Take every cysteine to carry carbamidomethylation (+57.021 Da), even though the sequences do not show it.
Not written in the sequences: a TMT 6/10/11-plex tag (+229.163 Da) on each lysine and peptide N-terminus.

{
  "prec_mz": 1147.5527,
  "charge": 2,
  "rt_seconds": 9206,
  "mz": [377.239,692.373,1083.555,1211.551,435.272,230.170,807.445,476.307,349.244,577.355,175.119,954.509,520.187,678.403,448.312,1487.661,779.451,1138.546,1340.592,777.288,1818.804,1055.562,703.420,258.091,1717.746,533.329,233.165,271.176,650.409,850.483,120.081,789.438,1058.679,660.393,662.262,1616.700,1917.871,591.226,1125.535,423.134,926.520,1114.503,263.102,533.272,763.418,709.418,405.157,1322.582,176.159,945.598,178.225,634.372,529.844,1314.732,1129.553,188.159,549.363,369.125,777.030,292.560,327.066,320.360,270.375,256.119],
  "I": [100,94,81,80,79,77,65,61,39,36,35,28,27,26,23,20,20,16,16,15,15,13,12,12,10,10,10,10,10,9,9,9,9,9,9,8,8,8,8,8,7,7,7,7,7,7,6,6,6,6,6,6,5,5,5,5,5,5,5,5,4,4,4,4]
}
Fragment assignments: 120.081 [imm F], 175.119 [y1], 230.170 [whole tag], 258.091 [PC internal], 263.102 [FD internal], 271.176 [y2-NH3], 349.244 [a1], 377.239 [b1], 405.157 [PCF internal], 423.134 [CFD internal], 435.272 [y3], 448.312 [a2], 476.307 [b2], 520.187 [PCFD internal], 533.272 [y4-NH3], 549.363 [a3], 577.355 [b3], 591.226 [PCFDA internal], 650.409 [a4], 660.393 [b4-H2O], 662.262 [PCFDAA internal], 678.403 [b4], 692.373 [y6], 779.451 [a5], 789.438 [b5-H2O], 807.445 [b5], 926.520 [a6], 954.509 [b6], 1055.562 [a7], 1083.555 [b7], 1114.503 [y9], 1138.546 [precursor-H2O^2], 1211.551 [y10], 1322.582 [y11-H2O], 1340.592 [y11], 1487.661 [y12], 1616.700 [y13], 1717.746 [y14], 1818.804 [y15], 1917.871 [y16]
Putative peptide: FVTTEFEPCFDAADFIR - near certain, 99%
PTMs: only the fixed ones
Calculated monoisotopic mass: 2293.0928 Da
Error: -0.9 ppm
Cleavages seen: 11 of 16
Measured neutral mass: 2293.091 Da

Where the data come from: Sample organism: Felis catus. Conditions of this sample: material: kidney medulla. The digest was prepared with trypsin. Instrument = Orbitrap Fusion Lumos.